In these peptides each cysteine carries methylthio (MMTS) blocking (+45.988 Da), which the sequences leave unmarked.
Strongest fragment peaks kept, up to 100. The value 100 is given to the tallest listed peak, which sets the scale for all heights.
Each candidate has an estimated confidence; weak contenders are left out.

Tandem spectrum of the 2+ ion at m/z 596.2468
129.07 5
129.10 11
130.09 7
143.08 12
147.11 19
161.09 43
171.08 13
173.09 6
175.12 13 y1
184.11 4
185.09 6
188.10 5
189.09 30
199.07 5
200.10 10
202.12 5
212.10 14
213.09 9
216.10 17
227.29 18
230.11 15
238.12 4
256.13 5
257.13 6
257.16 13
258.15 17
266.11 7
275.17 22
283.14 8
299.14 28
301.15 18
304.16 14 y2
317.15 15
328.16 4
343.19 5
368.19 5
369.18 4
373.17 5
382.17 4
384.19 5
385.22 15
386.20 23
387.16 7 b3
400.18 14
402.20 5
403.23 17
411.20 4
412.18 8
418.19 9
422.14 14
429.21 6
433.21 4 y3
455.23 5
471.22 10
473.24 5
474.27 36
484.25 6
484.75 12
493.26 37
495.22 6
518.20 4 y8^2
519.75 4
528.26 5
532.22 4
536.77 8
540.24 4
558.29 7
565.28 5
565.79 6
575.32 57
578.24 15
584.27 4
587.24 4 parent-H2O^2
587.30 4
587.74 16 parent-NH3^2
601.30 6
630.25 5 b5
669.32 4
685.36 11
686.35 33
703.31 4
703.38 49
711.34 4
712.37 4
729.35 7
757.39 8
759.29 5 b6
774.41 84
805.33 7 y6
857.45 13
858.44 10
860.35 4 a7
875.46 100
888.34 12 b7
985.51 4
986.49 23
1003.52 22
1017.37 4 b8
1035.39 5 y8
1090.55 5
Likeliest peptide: RDDNEEEER
Match confidence: 0.90
Modifications: none
Chemical formula: C44H70N16O23
Mass error: -0.8 ppm
Intensity explained: 8%
Bond coverage: 6 of 8
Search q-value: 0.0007
From protein: Probable disease resistance protein At5g45490 (At5g45490, Q9FHI7)

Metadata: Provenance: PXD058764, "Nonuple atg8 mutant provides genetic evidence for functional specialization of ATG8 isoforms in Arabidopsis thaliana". Source species: Arabidopsis thaliana. Conditions of this sample: strain: Col-0; material: seedlings, 7-day-old; extract: streptavidin pull-down of biotinylated proteins, on-bead trypsin digest. Enzyme used for proteolysis: trypsin. Fragmentation by HCD; spectra measured on Orbitrap Exploris 480.